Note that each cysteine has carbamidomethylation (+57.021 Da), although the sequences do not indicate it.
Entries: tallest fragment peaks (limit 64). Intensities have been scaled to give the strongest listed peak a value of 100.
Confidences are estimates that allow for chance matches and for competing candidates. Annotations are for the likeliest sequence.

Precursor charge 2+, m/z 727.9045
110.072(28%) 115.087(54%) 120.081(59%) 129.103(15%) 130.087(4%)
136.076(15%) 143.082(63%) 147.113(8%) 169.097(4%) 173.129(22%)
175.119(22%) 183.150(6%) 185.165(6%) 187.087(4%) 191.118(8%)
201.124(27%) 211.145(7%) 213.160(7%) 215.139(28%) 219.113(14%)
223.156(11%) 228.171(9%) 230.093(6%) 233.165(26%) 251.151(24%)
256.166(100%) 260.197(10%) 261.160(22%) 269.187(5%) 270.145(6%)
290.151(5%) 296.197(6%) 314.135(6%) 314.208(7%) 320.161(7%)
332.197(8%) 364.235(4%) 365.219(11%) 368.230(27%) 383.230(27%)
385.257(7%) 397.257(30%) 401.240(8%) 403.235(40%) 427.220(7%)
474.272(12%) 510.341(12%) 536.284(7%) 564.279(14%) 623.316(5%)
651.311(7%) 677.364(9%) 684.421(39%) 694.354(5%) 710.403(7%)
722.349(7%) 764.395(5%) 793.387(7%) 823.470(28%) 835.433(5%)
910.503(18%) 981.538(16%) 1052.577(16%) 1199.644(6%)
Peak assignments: 256.166 b2 | 143.082 b1 | 120.081 imm F | 115.087 a1 | 403.235 b3 | 397.257 y3 | 823.470 y7 | 110.072 imm H | 233.165 internal LF-CO | 251.151 internal LH | 261.160 internal LF | 910.503 y8 | 1052.577 y10 | 981.538 y9 | 129.103 y1-H2O | 564.279 internal PSELH | 219.113 internal FA | 510.341 y4 | 474.272 b4 | 223.156 internal LH-CO | 260.197 y2 | 228.171 a2 | 677.364 internal PSELHL | 147.113 y1 | 191.118 internal FA-CO | 332.197 internal LFA | 427.220 internal PSEL | 314.135 internal PSE | 1199.644 y11 | 290.151 internal FAA | 364.235 internal LHL | 130.087 y1-NH3
Leading candidate: [+43.0058]-VLFAASPSELHLK
Confidence: 0.99
Elemental formula: C67H107N17O19 | Monoisotopic mass: 1453.7929 Da | Precursor mass error: +1.1 ppm | Source protein: RNA 3'-terminal phosphate cyclase (RTCA, O00442) | Neutral mass: 1453.794 Da | Stretches of unproven order: P7-E9

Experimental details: The origin of the sample is Homo sapiens. Sample details: clinical group: histologically normal; time: adult; material: monocytes; extract: basic reversed-phase peptide fractionation; method: basic reversed-phase fractionation, LTQ Orbitrap Velos; fraction: 01. Peptide fragmentation: HCD.